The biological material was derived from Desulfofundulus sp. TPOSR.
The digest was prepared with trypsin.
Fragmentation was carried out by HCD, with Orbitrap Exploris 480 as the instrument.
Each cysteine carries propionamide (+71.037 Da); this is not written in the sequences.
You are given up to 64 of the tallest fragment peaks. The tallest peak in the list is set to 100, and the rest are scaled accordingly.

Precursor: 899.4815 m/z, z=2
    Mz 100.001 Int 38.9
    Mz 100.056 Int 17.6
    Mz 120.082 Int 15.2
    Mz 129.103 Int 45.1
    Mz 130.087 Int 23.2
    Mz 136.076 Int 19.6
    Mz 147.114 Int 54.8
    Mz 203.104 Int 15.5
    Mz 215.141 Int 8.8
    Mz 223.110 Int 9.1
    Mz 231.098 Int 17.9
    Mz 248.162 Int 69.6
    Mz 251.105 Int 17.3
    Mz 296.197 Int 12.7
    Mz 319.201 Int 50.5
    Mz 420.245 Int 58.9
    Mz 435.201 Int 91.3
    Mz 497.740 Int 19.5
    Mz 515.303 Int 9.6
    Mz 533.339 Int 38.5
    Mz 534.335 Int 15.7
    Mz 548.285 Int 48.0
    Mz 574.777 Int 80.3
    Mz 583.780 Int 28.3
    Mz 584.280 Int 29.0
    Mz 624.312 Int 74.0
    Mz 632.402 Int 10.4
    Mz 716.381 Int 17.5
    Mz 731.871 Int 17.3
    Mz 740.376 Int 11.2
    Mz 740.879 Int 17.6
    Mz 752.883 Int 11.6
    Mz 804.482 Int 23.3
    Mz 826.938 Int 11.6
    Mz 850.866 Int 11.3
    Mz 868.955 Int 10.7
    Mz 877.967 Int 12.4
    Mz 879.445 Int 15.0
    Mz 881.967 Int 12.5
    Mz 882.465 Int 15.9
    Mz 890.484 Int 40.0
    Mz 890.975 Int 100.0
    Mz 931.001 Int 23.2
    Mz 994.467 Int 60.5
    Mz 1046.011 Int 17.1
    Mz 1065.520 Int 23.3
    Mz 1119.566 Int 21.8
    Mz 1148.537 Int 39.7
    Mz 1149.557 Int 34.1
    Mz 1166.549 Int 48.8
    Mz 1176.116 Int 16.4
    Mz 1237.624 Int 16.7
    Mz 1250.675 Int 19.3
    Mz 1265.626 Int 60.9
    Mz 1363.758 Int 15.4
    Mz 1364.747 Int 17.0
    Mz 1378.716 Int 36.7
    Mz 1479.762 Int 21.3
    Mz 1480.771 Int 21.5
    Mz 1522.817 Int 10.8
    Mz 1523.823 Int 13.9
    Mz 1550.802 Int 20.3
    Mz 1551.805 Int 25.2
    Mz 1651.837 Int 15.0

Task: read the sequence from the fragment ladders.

Since the precursor at m/z 899.4815 has charge 2+, its neutral mass is 1796.948 Da.

y series | from C-terminus | start H2O + H+ (19.018):
y1 147.114: +128.096 = K
y2 248.162: +101.048 = T
y3 319.201: +71.039 = A
y4 420.245: +101.044 = T
y5 533.339: +113.094 = L/I
y6 632.402: +99.063 = V
y8 804.482: +172.080 = a mass that would fit A + T
y? 1250.675: +446.193 = residues left unassigned
y? 1363.758: +113.083 = L/I
Going from the last y ion to the whole peptide (MH+): 434.20 = residues left unassigned

b ladder, starting at 1.007 for a proton, read from the N-terminus:
b? 435.201: +434.194 = residues left unassigned
b? 548.285: +113.084 = L/I
b? 716.381: +168.096 = a mass that would fit A + P
b? 879.445: +163.064 = Y
b? 994.467: +115.022 = D
b? 1065.520: +71.053 = A
b? 1166.549: +101.029 = T
b? 1265.626: +99.077 = V
b? 1378.716: +113.090 = L/I
b? 1479.762: +101.046 = T
b? 1550.802: +71.040 = A
b? 1651.837: +101.035 = T
Last b -> MH+ - H2O (whole peptide): 128.11 = K

The steps fix <434.194>L<168.096>YDATVLTATK, where a mass stands for residues that they leave open. L = Leu or Ile.

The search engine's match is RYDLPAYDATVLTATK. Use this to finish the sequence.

The gap of 434.194 is RYD, calculated 434.191.
The gap of 168.096 is PA, calculated 168.090.
Its calculated mass is 1796.931 Da, and the precursor gives 1796.948.

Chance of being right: 0.99
Fragment annotation: y1-H2O (129.103) | y1-NH3 (130.087) | immonium Y (136.076) | y1 (147.114) | LT internal (215.141) | y2 (248.162) | y3 (319.201) | y4 (420.245) | b3 (435.201) | b8++ (497.740) | y5 (533.339) | b4 (548.285) | b10-H2O++ (574.777) | b10++ (583.780) | b10++ isotope (584.280) | b11-H2O++ (624.312) | y6 (632.402) | b6 (716.381) | b13-NH3++ (731.871) | b13++ (740.376) | b13++ isotope (740.879) | y8 (804.482) | b7 (879.445) | precursor-H2O++ (890.484) | precursor-NH3++ (890.975) | b8 (994.467) | b9 (1065.520) | b10-H2O (1148.537) | b10 (1166.549) | a11 (1237.624) | y12 (1250.675) | b11 (1265.626) | y13 (1363.758) | b12 (1378.716) | b13 (1479.762) | b13 isotope (1480.771) | b14 (1550.802) | b14 isotope (1551.805) | b15 (1651.837)